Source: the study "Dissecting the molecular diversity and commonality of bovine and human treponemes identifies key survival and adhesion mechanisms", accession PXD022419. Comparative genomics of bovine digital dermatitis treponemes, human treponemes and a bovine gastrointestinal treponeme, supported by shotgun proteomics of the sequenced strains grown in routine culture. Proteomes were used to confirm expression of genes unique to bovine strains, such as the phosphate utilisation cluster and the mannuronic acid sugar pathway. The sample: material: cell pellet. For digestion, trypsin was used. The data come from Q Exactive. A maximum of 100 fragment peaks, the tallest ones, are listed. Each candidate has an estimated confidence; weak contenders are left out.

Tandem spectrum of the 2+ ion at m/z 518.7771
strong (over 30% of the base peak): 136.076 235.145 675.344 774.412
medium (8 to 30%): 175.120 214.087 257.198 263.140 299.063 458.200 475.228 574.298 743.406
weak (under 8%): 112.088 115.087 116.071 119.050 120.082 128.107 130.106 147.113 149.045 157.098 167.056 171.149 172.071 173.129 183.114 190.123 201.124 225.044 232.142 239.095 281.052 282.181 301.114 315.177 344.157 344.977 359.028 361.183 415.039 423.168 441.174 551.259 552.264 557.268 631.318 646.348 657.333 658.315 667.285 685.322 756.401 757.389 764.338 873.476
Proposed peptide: YVVTVNGER
Match confidence: almost certain, 99%
Mods: none | Chemical formula: C45H73N13O15 | Share of listed intensity explained: 73% | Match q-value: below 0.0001 | Precursor neutral mass: 1035.540 Da | Order not shown by the fragments: G7-E8
Fragment annotation:
m/z 112.088: immonium R-NH3
m/z 136.076: immonium Y
m/z 172.071: internal NG
m/z 173.129: internal VT-CO
m/z 175.120: y1
m/z 183.114: internal VT-H2O
m/z 201.124: internal VT
m/z 235.145: a2
m/z 263.140: b2
m/z 301.114: internal NGE
m/z 344.157: y3-NH3
m/z 361.183: y3
m/z 458.200: y4-NH3
m/z 475.228: y4
m/z 557.268: y5-NH3
m/z 574.298: y5
m/z 657.333: y6-H2O
m/z 658.315: y6-NH3
m/z 675.344: y6
m/z 756.401: y7-H2O
m/z 757.389: y7-NH3
m/z 774.412: y7
m/z 873.476: y8